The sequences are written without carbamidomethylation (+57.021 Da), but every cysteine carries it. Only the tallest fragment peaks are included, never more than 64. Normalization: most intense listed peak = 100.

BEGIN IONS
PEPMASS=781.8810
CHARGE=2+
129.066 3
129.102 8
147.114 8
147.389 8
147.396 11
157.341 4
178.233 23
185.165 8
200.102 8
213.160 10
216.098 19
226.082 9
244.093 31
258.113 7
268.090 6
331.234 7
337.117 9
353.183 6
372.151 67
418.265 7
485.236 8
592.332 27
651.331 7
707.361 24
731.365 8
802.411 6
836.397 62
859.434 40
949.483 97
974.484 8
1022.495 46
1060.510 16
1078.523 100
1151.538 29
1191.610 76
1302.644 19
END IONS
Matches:
* NEQLELEDSSSALK	0.99
PTMs: none | Monoisotopic mass: 1561.7471 Da | Precursor error: +0.2 ppm | Protein's organism: Trichoplusia ni
Ions assigned: 1078.523 y10 | 949.483 y9 | 1191.610 y11 | 372.151 b3 | 836.397 y8 | 244.093 b2 | 592.332 y6 | 707.361 y7 | 1302.644 y12-NH3 | 216.098 a2 | 1060.510 y10-H2O | 226.082 b2-H2O | 147.114 y1 | 129.102 y1-H2O | 485.236 b4 | 331.234 y3 | 418.265 y4 | 651.331 y12-H2O 2+

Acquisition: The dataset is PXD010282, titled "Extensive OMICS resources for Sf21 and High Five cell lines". Species listed for the study: Spodoptera frugiperda and Trichoplusia ni. Sample details: strain: High Five; material: cells; extract: tryptic peptides, high pH reversed-phase prefractionated; method: MaxQuant Andromeda peak list, HCD FTMS. Digestion enzyme: trypsin. Where isotope peaks gave a fragment's charge, it was converted to its singly charged m/z.